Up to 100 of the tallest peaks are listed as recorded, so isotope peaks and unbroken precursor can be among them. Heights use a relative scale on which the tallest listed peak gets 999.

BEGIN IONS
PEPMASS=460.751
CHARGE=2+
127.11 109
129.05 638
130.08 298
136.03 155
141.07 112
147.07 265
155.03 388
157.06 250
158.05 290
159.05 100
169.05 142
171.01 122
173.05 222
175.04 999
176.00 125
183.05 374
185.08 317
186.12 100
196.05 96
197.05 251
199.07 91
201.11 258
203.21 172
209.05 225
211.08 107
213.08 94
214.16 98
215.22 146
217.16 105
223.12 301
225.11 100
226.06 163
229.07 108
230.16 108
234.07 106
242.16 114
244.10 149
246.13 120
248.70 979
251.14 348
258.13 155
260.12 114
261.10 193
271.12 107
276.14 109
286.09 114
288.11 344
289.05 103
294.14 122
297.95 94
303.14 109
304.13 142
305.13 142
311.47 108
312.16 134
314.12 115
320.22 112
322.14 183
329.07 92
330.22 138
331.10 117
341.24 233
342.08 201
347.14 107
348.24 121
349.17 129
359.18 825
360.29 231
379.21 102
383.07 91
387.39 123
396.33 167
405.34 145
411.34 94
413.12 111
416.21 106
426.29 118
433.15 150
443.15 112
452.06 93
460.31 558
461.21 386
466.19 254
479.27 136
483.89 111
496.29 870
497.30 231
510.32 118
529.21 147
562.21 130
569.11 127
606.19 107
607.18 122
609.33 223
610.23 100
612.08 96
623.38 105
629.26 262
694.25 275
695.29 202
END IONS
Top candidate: [-18.0106]-EAEIHALR
Posterior probability: 99%
Also possible: none close
Observed mass: 919.487 Da
Residues whose order the peaks leave open: E1-A2
Peak labels: 175.04 y1 +R, 288.11 y2 +L, 359.18 y3 +A, 496.29 y4 +H, 248.70 y4++, 609.33 y5 +I, 183.05 b2 +[-18.0106]-EA, 312.16 b3 +E, 562.21 b5 +IH, 157.06 y1-H2O, 158.05 y1-NH3, 155.03 a2, 360.29 y3 M+1, 497.30 y4 M+1, 610.23 y5 M+1

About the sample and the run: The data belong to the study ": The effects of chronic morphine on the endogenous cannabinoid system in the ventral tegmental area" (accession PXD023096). Source organism: Rattus norvegicus. Experimental condition: strain: Sprague Dawley; material: ventral tegmental area tissue; extract: RIPA lysate, SDS-PAGE in-gel trypsin digest. Data were collected on Orbitrap Fusion Lumos. Expect fragment mass errors of up to 0.5 m/z.